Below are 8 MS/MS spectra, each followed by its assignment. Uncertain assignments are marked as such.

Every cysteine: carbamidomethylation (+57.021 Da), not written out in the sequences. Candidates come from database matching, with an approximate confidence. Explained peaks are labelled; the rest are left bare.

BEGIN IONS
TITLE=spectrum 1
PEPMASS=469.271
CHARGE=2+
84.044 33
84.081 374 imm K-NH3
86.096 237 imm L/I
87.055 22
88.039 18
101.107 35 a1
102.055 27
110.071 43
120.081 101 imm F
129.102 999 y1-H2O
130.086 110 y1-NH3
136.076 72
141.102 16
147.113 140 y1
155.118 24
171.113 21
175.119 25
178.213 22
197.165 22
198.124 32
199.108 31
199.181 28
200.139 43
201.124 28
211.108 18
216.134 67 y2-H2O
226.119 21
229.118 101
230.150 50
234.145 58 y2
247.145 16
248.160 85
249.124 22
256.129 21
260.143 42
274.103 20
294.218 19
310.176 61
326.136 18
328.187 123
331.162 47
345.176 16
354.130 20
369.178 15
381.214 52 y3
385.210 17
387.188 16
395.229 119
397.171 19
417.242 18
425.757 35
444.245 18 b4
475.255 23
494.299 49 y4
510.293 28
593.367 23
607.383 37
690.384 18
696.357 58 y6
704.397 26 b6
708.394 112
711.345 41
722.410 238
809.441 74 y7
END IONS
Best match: KLSN[Deamidated]LFSK
ID confidence: very high

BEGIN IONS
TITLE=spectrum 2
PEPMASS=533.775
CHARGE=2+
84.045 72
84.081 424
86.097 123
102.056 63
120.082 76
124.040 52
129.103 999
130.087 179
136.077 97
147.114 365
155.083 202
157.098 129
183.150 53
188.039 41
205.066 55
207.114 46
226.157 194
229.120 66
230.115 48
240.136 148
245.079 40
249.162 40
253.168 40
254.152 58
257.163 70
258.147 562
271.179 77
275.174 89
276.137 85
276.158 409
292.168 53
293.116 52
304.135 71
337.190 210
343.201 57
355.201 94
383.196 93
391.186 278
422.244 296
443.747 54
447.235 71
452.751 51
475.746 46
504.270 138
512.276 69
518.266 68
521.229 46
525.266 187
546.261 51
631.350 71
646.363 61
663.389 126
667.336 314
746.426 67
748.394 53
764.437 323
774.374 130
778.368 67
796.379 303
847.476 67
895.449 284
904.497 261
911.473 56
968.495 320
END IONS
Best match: not identified

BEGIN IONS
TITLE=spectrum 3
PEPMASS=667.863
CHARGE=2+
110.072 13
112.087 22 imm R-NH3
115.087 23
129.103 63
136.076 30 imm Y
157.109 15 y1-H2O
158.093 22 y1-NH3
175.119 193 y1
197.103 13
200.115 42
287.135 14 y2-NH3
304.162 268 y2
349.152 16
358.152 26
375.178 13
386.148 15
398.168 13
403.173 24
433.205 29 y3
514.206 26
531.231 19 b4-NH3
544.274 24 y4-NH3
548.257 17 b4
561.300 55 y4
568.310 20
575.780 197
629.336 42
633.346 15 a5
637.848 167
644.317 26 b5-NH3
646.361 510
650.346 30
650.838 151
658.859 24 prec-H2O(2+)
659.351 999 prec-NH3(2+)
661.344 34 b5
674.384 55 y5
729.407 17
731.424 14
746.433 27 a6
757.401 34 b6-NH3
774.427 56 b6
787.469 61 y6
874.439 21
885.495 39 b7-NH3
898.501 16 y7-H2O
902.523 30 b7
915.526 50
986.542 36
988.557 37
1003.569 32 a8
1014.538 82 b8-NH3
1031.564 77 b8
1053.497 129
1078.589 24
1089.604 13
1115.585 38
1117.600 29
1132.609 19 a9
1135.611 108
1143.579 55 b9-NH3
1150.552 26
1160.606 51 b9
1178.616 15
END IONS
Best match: [Acetyl]-RGYQ[Deamidated]LIKEER
ID confidence: high

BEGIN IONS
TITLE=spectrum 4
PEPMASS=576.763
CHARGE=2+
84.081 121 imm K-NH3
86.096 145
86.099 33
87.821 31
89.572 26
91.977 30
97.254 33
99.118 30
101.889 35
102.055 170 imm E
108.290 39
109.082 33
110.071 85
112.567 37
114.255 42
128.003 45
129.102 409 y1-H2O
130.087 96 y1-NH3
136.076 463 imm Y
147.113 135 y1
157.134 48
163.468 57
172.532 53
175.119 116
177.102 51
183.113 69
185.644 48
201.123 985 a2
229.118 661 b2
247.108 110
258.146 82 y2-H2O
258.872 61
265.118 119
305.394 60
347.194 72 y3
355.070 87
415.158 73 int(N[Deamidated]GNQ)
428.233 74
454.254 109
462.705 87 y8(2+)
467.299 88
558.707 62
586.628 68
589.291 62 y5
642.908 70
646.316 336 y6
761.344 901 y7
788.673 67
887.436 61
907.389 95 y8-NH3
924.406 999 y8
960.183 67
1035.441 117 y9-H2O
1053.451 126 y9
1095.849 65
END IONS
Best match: VEYN[Deamidated]GNQAEK
ID confidence: very high

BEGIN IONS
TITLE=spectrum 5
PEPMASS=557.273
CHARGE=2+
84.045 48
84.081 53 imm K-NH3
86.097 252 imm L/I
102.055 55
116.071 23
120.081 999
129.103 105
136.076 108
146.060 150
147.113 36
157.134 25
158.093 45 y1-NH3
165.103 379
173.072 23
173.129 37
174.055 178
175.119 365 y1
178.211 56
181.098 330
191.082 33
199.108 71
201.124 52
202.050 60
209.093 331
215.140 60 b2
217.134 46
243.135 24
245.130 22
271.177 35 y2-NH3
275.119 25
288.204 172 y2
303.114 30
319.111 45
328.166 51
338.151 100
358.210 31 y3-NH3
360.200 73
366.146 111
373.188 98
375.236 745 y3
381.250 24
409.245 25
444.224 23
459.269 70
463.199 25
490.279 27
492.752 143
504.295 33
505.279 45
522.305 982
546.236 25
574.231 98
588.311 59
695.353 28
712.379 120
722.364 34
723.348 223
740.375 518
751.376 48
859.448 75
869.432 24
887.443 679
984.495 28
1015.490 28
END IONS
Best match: TINS[Phospho]KN[Deamidated]SLR
ID confidence: high

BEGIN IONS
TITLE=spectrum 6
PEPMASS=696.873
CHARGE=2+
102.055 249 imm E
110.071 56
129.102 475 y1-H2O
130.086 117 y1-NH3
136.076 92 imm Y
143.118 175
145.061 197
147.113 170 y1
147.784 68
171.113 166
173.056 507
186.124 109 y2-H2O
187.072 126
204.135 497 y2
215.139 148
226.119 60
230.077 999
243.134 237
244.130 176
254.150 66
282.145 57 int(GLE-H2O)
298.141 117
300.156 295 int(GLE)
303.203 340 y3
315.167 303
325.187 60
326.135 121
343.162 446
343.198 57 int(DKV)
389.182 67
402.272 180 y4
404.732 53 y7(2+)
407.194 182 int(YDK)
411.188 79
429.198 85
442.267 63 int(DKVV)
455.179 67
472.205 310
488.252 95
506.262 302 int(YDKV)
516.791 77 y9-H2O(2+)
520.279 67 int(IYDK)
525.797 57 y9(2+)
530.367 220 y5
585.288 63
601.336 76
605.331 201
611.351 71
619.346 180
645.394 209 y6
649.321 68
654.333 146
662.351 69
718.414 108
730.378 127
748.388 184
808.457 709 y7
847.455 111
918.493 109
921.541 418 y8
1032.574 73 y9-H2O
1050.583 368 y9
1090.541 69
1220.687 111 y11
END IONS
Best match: [Acetyl]-EGLEIYDKVVGK at M+1
ID confidence: high

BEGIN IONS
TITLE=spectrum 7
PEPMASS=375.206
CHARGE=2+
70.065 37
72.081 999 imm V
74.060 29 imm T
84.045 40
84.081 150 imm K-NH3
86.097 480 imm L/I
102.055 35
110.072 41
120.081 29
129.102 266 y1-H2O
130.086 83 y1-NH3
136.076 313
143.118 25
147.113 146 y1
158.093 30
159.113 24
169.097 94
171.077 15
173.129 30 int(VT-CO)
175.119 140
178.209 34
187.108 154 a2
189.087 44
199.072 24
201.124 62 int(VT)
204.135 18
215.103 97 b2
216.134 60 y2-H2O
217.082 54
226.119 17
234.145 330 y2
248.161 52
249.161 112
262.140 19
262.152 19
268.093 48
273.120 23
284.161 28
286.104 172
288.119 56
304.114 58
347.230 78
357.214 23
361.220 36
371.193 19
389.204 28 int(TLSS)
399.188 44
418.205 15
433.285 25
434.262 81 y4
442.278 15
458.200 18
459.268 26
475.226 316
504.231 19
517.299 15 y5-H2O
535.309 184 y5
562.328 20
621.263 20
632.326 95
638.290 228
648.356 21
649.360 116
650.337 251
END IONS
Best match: N[Deamidated]VTLSSK
ID confidence: high

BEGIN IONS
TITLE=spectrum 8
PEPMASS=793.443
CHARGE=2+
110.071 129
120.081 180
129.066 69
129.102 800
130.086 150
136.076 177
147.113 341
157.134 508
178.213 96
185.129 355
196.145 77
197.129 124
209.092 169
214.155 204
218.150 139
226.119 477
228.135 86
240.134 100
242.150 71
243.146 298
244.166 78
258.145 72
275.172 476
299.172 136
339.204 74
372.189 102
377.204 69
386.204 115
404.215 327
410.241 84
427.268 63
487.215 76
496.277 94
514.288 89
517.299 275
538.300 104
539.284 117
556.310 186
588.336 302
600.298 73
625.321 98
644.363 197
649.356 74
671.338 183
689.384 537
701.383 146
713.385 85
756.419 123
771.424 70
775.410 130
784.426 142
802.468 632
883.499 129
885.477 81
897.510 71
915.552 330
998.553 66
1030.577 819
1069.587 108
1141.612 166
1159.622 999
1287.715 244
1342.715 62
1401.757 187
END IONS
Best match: unknown

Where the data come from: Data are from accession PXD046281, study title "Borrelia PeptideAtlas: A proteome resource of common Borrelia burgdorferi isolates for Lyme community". Source species: Borreliella burgdorferi. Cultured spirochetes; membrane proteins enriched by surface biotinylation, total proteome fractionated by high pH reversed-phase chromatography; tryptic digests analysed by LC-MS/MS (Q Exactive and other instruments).